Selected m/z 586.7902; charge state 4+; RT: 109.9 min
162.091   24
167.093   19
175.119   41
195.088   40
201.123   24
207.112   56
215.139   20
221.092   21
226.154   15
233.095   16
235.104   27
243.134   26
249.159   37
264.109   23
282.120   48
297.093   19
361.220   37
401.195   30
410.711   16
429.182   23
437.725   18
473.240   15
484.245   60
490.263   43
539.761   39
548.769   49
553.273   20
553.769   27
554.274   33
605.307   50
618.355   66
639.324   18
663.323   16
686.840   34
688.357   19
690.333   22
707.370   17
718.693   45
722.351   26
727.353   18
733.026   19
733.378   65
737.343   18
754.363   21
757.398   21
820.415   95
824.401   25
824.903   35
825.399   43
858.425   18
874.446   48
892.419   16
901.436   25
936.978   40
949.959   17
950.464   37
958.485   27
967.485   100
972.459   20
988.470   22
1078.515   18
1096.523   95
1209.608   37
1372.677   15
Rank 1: [+43.0058]-FSGHPKGFAYIEFSDKESVR (confidence 99%)
Formula: C107H154N28O32
Calculated monoisotopic mass: 2343.1284 Da
Matched intensity: 68%
Source protein: Polyadenylate-binding protein 2 (PABPN1, Q86U42)
Location: 208-227
Precursor neutral mass: 2343.132 Da
Order not fixed by the main ion series: S2-H4, P5-K6, S18-V19
Explained peaks: 167.093 int. GH-CO, 175.119 y1+, 195.088 int. GH, 215.139 int. IE-CO, 226.154 int. PK, 243.134 int. IE, 264.109 int. SGH-H2O, 282.120 int. SGH, 361.220 y3+, 410.711 y7++, 473.240 y4-NH3+, 484.245 y8++, 490.263 y4+, 539.761 y9-H2O++, 548.769 y9++, 605.307 y10++, 618.355 y5+, 686.840 y11++, 718.693 y19+++, 722.351 y12++, 733.378 y6+, 737.343 b7-NH3+, 754.363 b7+, 820.415 y7+, 824.401 y14++, 824.903 y14++ 13C, 825.399 y14++ 13C2, 901.436 b8+, 936.978 y16++, 950.464 y8-NH3+, 967.485 y8+, 972.459 b9+, 1078.515 y9-H2O+, 1096.523 y9+, 1209.608 y10+, 1372.677 y11+

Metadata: The sample analysed here came from Homo sapiens. Conditions of this sample: strain: LoVo. The proteins had been digested by trypsin. The method of fragmentation was HCD.